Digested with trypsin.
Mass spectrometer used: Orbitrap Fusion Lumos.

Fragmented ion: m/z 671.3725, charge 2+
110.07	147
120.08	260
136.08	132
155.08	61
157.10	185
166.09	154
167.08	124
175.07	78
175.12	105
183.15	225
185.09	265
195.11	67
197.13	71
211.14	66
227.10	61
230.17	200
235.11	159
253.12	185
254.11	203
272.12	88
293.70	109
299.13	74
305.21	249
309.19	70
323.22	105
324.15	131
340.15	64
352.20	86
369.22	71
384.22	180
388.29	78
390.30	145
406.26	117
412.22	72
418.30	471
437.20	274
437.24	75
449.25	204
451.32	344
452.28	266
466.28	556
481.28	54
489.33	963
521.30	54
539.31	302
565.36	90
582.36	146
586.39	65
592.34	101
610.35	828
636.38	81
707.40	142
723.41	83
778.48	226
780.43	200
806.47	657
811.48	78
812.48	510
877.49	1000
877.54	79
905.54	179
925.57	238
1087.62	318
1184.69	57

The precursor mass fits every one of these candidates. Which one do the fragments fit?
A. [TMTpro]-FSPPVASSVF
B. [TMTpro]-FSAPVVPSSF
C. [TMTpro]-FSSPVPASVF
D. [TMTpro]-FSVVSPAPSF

It is B, [TMTpro]-FSAPVVPSSF. b and y ions matched to peaks: 3 for A, 10 for B, 4 for C and 4 for D.

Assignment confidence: secure
Marked peaks: imm F at 120.08, y1+ at 166.09, y2-H2O+ at 235.11, y2+ at 253.12, int PSS-H2O at 254.11, int PSS at 272.12, tag ion at 305.21, y3+ at 340.15, y4+ at 437.20, b1+ at 452.28, b2-H2O+ at 521.30, b2+ at 539.31, a3+ at 582.36, b3-H2O+ at 592.34, b3+ at 610.35, b4+ at 707.40, a5+ at 778.48, b5+ at 806.47, a6+ at 877.54, b6+ at 905.54